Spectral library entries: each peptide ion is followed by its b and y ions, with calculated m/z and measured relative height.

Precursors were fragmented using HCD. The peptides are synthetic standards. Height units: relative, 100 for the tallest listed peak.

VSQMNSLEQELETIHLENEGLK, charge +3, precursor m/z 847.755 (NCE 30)
```text
m=1048.529 i=100 "y_18^2"
m=891.449 i=99 "y_15^2"
m=939.489 i=98 "y_8"
m=1114.049 i=81 "y_19^2"
m=991.507 i=80 "y_17^2"
m=947.991 i=67 "y_16^2"
m=315.166 i=58 "b_3"
m=1153.621 i=41 "y_10"
m=802.430 i=40 "y_7"
m=826.928 i=39 "y_14^2"
m=1282.664 i=33 "y_11"
m=689.346 i=32 "y_6"
m=762.899 i=27 "y_13^2"
m=317.218 i=26 "y_3"
m=187.108 i=25 "b_2"
m=159.113 i=22 "y_3^2"
m=698.378 i=22 "y_12^2"
m=1052.573 i=22 "y_9"
m=1395.748 i=22 "y_12"
m=470.248 i=19 "y_8^2"
m=147.113 i=17 "y_1"
m=1221.594 i=16 "y_21^2"
m=446.207 i=15 "b_4"
m=577.314 i=15 "y_10^2"
m=641.836 i=11 "y_11^2"
m=1178.078 i=9 "y_20^2"
m=1524.790 i=8 "y_13"
m=260.197 i=7 "y_2"
m=446.261 i=3 "y_4"
m=526.790 i=2 "y_9^2"
m=647.282 i=2 "b_6"
m=1652.849 i=2 "y_14"
m=1781.892 i=2 "y_15"
```

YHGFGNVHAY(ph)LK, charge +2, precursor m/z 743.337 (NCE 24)
```text
m=1185.545 i=100 "y_10"
m=301.130 i=76 "b_2"
m=661.806 i=53 "y_11^2"
m=670.285 i=19 "b_11^2"
m=574.264 i=16 "y_4"
m=593.276 i=15 "y_10^2"
m=981.455 i=15 "y_8"
m=147.113 i=14 "y_1"
m=912.411 i=13 "b_8"
m=775.352 i=11 "b_7"
m=358.151 i=10 "b_3"
m=503.227 i=10 "y_3"
m=1128.524 i=10 "y_9"
m=983.448 i=9 "b_9"
m=260.197 i=5 "y_2"
m=505.219 i=5 "b_4"
m=1339.562 i=5 "b_11"
m=613.743 i=4 "b_10^2"
m=924.434 i=4 "y_7"
m=1226.478 i=3 "b_10"
```

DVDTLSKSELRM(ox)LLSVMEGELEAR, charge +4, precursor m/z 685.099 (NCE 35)
```text
m=674.347 i=100 "y_6"
m=803.389 i=52 "y_7"
m=488.283 i=47 "y_4"
m=246.156 i=39 "y_2"
m=375.199 i=38 "y_3"
m=175.119 i=32 "y_1"
m=852.945 i=24 "b_15^2"
m=617.325 i=22 "y_5"
m=902.480 i=19 "b_16^2"
m=431.177 i=17 "b_4"
m=934.430 i=17 "y_8"
m=215.103 i=16 "b_2"
m=809.429 i=13 "b_14^2"
m=752.887 i=12 "b_13^2"
m=330.130 i=9 "b_3"
m=696.345 i=6 "b_12^2"
m=244.645 i=5 "y_4^2"
m=467.719 i=5 "y_8^2"
m=544.261 i=5 "b_5"
m=968.000 i=5 "b_17^2"
m=631.293 i=4 "b_6"
m=568.966 i=3 "b_15^3"
m=1125.553 i=3 "b_20^2"
m=337.677 i=2 "y_6^2"
m=1061.032 i=2 "b_19^2"
```

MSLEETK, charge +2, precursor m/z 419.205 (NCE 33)
```text
m=706.362 i=100 "y_6"
m=147.113 i=86 "y_1"
m=248.160 i=62 "y_2"
m=619.330 i=49 "y_5"
m=506.246 i=37 "y_4"
m=377.203 i=22 "y_3"
m=219.080 i=17 "b_2"
m=332.164 i=3 "b_3"
```